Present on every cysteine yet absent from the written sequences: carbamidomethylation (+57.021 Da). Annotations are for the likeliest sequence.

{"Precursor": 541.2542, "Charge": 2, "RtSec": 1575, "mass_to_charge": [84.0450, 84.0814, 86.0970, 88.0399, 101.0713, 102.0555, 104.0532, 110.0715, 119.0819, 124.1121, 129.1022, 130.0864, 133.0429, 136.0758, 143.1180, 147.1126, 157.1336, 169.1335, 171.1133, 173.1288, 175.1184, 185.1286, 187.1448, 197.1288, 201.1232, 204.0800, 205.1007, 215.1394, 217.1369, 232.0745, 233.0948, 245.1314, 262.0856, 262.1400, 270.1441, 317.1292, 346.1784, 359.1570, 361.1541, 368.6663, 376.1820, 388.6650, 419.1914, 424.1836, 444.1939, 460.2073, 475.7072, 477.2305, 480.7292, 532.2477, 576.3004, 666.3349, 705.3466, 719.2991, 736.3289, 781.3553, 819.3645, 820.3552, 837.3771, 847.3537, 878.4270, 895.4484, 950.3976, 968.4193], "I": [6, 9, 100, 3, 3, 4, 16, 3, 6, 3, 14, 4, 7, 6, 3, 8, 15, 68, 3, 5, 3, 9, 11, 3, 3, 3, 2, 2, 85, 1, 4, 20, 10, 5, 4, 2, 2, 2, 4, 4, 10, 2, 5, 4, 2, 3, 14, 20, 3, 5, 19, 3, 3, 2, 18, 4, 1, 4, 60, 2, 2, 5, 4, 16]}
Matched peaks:
| m/z | ion |
|---|---|
| 147.1126 | y1 +K |
| 262.1400 | y2 +D |
| 376.1820 | y3 +N |
| 477.2305 | y4 +T |
| 576.3004 | y5 +V |
| 736.3289 | y6 +C |
| 368.6663 | y6++ |
| 837.3771 | y7 +T |
| 419.1914 | y7++ |
| 968.4193 | y8 +M |
| 245.1314 | b2 +IM |
| 346.1784 | b3 +T |
| 129.1022 | y1-H2O |
| 130.0864 | y1-NH3 |
| 359.1570 | y3-NH3 |
| 460.2073 | y4-NH3 |
| 719.2991 | y6-NH3 |
| 819.3645 | y7-H2O |
| 950.3976 | y8-H2O |
| 475.7072 | y8-H2O++ |
| 217.1369 | a2 |
| 532.2477 | parent-H2O++ |
| 173.1288 | VT-CO internal |
| 201.1232 | VT internal |
| 205.1007 | MT-CO internal |
| 233.0948 | MT internal |
| 262.0856 | TC internal |
| 361.1541 | TCV internal |
| 84.0814 | immonium K-NH3 |
| 86.0970 | immonium L/I |
| 88.0399 | immonium D |
| 104.0532 | immonium M |
| 133.0429 | immonium C(cam) |
Top candidate: IMTCVTNDK [firm, 99%]
Monoisotopic mass: 1080.4944 Da; Explained intensity: 72%; Bond coverage: 8 of 8; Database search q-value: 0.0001; Protein: Thioredoxin (GL50803_003910, A8B5E9); Residues: 56-64; Species: Giardia intestinalis; Neutral mass: 1080.494 Da; Order not fixed by the main ion series: none

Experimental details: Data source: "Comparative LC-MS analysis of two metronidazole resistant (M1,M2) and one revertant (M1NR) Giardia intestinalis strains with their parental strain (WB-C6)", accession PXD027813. Biological source: Giardia lamblia ATCC 50803. Sample details: material: trophozoite cells; medium: TYI-S-33; strain: WB-C6; genotype: parental, metronidazole sensitive. The protein sample was treated with trypsin for digestion. Fragmentation by HCD; spectra measured on Q Exactive Plus.